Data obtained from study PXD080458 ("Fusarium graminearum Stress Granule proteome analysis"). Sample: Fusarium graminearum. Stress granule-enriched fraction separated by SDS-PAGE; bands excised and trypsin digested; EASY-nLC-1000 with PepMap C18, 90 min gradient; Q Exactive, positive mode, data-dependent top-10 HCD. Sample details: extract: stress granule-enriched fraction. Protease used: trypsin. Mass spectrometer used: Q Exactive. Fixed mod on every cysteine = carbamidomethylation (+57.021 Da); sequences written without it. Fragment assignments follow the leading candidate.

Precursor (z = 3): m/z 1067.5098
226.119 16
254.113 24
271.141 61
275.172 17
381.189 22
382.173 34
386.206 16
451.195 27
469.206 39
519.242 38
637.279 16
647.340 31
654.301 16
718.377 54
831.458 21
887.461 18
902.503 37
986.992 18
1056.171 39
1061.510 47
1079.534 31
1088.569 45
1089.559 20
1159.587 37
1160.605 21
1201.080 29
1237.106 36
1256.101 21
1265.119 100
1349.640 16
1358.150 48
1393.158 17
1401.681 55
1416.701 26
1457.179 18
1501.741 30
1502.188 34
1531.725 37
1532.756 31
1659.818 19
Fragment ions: b3-NH3 254.113, b3 271.141, y2 275.172, b4-H2O 381.189, b4-NH3 382.173, y3-H2O 386.206, b5-NH3 469.206, y4 519.242, y5 647.340, b6-H2O 654.301, y6 718.377, y7 831.458, y8 902.503, y18++ 986.992, precursor-H2O+++ 1061.510, y20++ 1079.534, y10 1088.569, y11 1159.587, y22++ 1201.080, y24-H2O++ 1256.101, y24++ 1265.119, y25-NH3++ 1349.640, y25++ 1358.150, y26-NH3++ 1393.158, y26++ 1401.681, y13 1416.701, y27-NH3++ 1457.179, y14 1531.725, y15 1659.818
Suggested sequence: QAAQSWGANEGQAELKDEQAGEAIAKDEQK (0.99)
Modified residues: none; Elemental formula: C133H210N40O52; Matched intensity: 77%; Backbone bonds with an ion: 18 of 29; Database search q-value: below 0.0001; Protein: Hyaluronan/mRNA-binding protein domain-containing protein (FUG_LOCUS103866, A0A4E9E6Y0); Protein positions: 126-155; Protein's organism: Gibberella zeae